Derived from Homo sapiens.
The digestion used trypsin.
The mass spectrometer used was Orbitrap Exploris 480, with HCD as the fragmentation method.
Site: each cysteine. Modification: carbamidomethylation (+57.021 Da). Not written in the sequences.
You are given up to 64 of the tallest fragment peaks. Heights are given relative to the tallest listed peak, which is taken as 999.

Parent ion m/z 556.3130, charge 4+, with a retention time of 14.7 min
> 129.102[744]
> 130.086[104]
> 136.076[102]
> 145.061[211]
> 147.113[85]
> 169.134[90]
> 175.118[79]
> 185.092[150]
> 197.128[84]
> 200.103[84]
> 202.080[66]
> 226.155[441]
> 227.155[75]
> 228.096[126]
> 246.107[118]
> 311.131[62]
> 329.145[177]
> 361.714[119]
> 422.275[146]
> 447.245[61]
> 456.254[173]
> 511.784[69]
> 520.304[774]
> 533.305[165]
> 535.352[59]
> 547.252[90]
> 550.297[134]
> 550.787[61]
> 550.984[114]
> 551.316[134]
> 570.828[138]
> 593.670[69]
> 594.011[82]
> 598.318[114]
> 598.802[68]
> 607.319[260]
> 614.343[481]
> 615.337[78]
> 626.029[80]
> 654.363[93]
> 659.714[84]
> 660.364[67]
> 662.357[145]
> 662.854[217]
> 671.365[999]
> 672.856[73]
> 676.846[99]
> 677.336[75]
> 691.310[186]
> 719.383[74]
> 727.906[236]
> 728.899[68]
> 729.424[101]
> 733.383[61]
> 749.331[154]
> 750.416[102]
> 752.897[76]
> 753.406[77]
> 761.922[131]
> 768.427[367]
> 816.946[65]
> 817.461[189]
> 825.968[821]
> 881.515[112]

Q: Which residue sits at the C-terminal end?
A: Residue: lysine (K).

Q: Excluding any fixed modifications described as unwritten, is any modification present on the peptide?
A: No, none.

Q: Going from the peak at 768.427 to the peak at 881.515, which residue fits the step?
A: The observed gap, 113.088, agrees with the residue mass of leucine or isoleucine (L/I), 113.084.

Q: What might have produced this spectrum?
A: SGTTPKPVINSTPGRTPLRDK 99%

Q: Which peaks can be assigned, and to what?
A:
147.113 y1
729.424 y6
520.304 y9++
570.828 y10++
614.343 y11++
671.365 y12++
727.906 y13++
825.968 y15++
550.984 y15+++
626.029 y17+++
659.714 y18+++
145.061 b2
246.107 b3
768.427 b8
881.515 b9
654.363 b19+++
129.102 y1-H2O
130.086 y1-NH3
511.784 y9-NH3++
662.357 y12-H2O++
662.854 y12-NH3++
817.461 y15-NH3++
228.096 b3-H2O
329.145 b4-H2O
750.416 b8-H2O
169.134 int(PV-CO)
197.128 int(PV)
202.080 int(NS)
226.155 int(PK)
422.275 int(PKPV)
551.316 y15+++ M+1